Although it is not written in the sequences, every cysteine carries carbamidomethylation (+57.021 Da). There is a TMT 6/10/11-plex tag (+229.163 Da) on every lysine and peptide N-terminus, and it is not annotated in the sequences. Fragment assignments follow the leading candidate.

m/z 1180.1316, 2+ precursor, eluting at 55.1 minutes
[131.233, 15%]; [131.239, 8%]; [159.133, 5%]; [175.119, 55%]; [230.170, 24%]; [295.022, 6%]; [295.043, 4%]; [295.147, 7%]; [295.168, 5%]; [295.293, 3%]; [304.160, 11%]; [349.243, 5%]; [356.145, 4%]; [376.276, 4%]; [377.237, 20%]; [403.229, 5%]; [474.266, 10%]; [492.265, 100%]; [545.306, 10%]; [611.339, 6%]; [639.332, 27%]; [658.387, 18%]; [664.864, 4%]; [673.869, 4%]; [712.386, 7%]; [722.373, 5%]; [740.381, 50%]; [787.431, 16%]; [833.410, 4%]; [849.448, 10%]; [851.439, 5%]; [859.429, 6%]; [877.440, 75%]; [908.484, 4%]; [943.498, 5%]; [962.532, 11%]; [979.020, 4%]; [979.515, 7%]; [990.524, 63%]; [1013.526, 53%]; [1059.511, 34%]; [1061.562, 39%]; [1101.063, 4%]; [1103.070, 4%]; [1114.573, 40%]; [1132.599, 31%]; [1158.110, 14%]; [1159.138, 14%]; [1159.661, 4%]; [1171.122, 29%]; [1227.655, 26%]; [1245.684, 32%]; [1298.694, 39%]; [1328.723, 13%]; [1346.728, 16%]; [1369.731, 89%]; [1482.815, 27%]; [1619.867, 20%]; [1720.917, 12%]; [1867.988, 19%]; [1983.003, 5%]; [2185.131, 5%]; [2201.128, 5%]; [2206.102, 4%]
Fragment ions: 175.119 (y1), 304.160 (y2), 403.229 (y3), 474.266 (y4), 545.306 (y5), 658.387 (y6), 787.431 (y7), 1013.526 (y9), 1114.573 (y10), 1227.655 (y11), 1298.694 (y12), 1369.731 (y13), 1482.815 (y14), 1619.867 (y15), 1720.917 (y16), 1867.988 (y17), 1983.003 (y18), 377.237 (b1), 492.265 (b2), 639.332 (b3), 740.381 (b4), 877.440 (b5), 990.524 (b6), 1061.562 (b7), 1132.599 (b8), 1245.684 (b9), 1346.728 (b10), 673.869 (b10²⁺), 851.439 (b13²⁺), 943.498 (b15²⁺), 979.020 (b16²⁺), 2185.131 (b18), 722.373 (b4-H2O), 859.429 (b5-H2O), 1328.723 (b10-H2O), 664.864 (b10-H2O²⁺), 349.243 (a1), 611.339 (a3), 712.386 (a4), 849.448 (a5), 962.532 (a6), 1171.122 (precursor-H2O²⁺), 356.145 (int. PEE), 230.170 (tag ion), 979.515 (b16²⁺+i)
Putative IDs:
- FDFTHIAALTPEEIAAVER [0.99]
Modified residues: only the fixed ones | Molecular formula: C105[13C]4H168N25[15N]O32 | Precursor error: +2.7 ppm | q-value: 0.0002 | Observed mass: 2358.249 Da | Residues the ladder does not order: P11-E12

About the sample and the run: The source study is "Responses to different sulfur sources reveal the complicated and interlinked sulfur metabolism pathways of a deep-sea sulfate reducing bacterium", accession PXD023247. The biological source of the sample is Oceanidesulfovibrio marinus. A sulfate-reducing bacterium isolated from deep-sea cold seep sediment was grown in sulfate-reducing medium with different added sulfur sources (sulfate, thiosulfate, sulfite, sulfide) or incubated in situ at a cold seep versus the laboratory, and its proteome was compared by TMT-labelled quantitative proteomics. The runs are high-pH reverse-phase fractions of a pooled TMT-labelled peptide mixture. Sample conditions: run type: fraction series; strain: CS1; material: cells. The digesting enzyme was trypsin. For these measurements the instrument was Q Exactive Plus and fragmentation was done by HCD.